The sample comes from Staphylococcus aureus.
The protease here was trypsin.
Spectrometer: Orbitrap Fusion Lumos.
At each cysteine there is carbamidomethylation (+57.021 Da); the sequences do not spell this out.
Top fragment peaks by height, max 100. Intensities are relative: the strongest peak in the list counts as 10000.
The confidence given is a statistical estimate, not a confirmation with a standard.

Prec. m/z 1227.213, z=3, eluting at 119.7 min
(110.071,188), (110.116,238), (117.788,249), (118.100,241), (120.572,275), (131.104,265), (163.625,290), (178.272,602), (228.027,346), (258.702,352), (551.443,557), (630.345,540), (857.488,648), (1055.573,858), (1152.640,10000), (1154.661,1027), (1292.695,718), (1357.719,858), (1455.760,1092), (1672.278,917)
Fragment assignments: 1152.640 y12, 1055.573 y11, 857.488 y9, 630.345 y6, 110.071 Imm-H
Ranked matches: {"AQGNDEAHEM[Oxidation]DEDYIEALEYGMPPTGGLGIGIDR": "35%", "AQGNDEAHEMDEDYIEALEYGM[Oxidation]PPTGGLGIGIDR": "25%"}